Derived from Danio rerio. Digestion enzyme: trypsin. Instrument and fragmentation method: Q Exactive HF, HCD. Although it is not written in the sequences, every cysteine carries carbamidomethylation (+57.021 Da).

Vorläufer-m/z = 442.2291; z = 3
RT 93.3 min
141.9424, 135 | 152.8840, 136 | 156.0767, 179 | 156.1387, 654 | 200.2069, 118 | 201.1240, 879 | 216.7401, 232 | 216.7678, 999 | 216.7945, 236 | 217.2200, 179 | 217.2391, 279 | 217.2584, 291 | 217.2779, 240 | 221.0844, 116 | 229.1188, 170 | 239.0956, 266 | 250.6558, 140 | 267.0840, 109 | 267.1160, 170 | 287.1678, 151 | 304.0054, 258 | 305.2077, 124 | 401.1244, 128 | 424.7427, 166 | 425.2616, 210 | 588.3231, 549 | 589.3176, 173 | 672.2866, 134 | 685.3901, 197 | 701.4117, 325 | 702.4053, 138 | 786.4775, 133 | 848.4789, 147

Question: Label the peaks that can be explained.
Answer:
- 201.1240: a2
- 229.1188: b2
- 424.7427: y6(2+)
- 425.2616: y3
- 588.3231: y4
- 701.4117: y5
- 848.4789: y6

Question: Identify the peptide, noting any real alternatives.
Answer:
1) DLM(+15.99)TFLYHLR (prob. 99%)

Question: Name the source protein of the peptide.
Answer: Solute carrier family 12 member 5b isoform X1 (slc12a5b, A0A8M3B534), residues 878 to 887.